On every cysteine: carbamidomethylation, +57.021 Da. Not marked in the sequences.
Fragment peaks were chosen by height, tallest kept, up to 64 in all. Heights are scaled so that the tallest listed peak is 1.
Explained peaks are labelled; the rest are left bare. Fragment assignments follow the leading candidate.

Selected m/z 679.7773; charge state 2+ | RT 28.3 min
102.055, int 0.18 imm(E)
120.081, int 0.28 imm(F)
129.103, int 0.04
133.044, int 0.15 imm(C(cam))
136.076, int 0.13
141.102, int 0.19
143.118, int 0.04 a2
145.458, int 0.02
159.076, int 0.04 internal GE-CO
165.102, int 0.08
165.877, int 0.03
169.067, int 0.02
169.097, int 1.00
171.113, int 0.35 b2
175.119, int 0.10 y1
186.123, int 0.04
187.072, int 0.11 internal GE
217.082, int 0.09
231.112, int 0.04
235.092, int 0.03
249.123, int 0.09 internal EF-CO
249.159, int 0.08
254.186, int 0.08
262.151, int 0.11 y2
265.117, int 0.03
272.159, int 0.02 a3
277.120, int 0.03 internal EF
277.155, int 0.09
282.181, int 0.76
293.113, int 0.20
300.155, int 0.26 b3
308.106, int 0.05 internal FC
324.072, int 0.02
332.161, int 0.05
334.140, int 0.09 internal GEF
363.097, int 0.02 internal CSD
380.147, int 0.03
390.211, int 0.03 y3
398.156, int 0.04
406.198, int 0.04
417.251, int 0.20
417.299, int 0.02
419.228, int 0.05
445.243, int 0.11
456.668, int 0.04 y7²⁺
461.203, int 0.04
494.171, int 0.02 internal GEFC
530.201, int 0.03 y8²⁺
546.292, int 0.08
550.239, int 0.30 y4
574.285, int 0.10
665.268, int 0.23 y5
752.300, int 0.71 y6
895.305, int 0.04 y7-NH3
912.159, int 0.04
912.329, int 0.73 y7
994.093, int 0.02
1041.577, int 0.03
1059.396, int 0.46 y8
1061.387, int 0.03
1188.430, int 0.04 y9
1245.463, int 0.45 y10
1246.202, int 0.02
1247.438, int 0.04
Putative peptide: IGEFCSDCQSR
Estimated probability: 99%
Alternatives: none
Mods: only the fixed ones
Elemental formula: C53H83N17O21S2
Monoisotopic mass: 1357.5391 Da
Mass error: +0.7 ppm
Bonds covered: 10 of 10
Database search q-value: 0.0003
Organism: Bacillus amyloliquefaciens
Observed mass: 1357.540 Da
Order not fixed by the main ion series: none

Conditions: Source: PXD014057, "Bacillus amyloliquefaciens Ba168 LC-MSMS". Source organism: Bacillus amyloliquefaciens. Experimental condition: strain: Ba168 (CGMCC 6462); material: culture supernatant proteins; medium: inorganic nitrogen medium (glucose, ammonium sulfate); time: 72 h; extract: ammonium sulfate precipitate, tryptic digest. The digestion used trypsin. Instrument | Q Exactive.